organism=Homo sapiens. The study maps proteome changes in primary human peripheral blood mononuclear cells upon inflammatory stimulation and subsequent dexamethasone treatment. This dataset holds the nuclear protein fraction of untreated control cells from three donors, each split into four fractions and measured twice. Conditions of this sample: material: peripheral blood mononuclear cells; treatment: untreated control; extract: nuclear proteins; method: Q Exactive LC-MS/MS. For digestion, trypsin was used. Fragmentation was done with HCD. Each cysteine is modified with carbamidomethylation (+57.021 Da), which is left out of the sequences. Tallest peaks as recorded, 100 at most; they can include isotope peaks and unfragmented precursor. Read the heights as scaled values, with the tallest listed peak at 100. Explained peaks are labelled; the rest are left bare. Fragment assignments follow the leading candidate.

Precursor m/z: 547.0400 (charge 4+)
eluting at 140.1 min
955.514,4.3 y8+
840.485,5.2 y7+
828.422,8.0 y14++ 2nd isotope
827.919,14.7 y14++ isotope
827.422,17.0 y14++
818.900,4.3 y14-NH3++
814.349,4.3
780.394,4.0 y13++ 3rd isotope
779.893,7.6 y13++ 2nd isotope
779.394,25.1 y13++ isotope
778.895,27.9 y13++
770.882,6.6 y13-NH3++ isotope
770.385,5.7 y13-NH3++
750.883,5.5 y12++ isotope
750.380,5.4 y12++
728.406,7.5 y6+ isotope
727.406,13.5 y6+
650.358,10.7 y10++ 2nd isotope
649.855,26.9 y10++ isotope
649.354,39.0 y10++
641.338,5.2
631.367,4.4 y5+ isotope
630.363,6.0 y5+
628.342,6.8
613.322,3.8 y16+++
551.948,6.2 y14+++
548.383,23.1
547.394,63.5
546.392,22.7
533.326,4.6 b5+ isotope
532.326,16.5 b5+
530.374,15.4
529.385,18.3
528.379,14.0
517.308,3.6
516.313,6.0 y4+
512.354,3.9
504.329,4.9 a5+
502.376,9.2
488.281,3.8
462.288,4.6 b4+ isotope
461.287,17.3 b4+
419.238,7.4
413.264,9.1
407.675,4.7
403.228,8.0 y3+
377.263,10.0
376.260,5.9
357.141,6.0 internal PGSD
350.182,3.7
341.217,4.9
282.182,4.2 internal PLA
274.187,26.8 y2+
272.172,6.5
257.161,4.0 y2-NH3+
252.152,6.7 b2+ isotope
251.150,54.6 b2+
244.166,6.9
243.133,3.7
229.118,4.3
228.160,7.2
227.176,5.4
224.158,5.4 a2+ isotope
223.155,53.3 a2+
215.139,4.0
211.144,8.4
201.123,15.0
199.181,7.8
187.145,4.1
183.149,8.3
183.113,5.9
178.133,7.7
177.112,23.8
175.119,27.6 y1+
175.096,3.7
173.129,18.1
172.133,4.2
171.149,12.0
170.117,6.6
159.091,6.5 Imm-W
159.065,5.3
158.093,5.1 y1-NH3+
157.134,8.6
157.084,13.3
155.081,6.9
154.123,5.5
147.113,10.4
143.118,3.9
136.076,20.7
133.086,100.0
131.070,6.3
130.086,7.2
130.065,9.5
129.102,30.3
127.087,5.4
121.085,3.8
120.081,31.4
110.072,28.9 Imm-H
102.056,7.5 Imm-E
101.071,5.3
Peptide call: HIPLAPGSDWRDLPNIEVR (prob. 0.90)
PTMs: none | Share of listed intensity explained: 45% | Protein match: DNA (cytosine-5)-methyltransferase 1 (DNMT1, P26358) | Position in protein: 1427-1445 | Taxon: Homo sapiens | Residues the ladder does not order: H1-I2, S8-D9, W10-R11